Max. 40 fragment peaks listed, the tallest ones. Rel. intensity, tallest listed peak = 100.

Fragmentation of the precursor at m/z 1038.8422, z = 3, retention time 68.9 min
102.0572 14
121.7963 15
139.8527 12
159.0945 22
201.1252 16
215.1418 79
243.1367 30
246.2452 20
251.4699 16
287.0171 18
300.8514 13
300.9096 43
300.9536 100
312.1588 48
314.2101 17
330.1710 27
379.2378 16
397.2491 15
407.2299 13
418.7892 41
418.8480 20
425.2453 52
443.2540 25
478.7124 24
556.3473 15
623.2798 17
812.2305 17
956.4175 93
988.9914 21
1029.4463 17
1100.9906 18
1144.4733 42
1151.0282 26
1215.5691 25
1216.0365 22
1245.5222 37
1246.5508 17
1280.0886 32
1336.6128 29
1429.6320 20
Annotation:
m/z 956.4175: y8
m/z 478.7124: y8(2+)
m/z 1144.4733: y10 +GM
m/z 1245.5222: y11 +T
m/z 623.2798: y11(2+)
m/z 1429.6320: y13 +AL
m/z 1151.0282: y21(2+)
m/z 1215.5691: y22(2+) +E
m/z 1280.0886: y23(2+) +E
m/z 1336.6128: y24(2+) +L
m/z 243.1367: b2 +EI
m/z 330.1710: b3 +S
m/z 443.2540: b4 +L
m/z 556.3473: b5 +L
m/z 312.1588: b3-H2O
m/z 425.2453: b4-H2O
m/z 102.0572: a1
m/z 215.1418: a2
m/z 201.1252: internal-IS
m/z 314.2101: internal-ISL
m/z 159.0945: immonium W
Top candidate: EISLLEETDALLGWDALTGMPEDSSEHR
How sure: very likely
Modifications: none | Chemical formula: C133H208N34O50S | Precursor mass error: +17.6 ppm | Explained intensity: 60% | Bonds covered: 10 of 27 | Organism: Carnobacterium maltaromaticum | Neutral mass: 3113.505 Da | Order not fixed by the main ion series: E1-I2, T8-D15, A16-L17, G19-M20, P21-R28

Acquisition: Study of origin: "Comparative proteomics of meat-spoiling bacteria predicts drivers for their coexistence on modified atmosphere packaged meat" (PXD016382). Sample details: material: bacterial cells; medium: meat simulation medium; time: exponential growth phase. Enzyme used for proteolysis: trypsin. Setup: Q Exactive HF-X, HCD.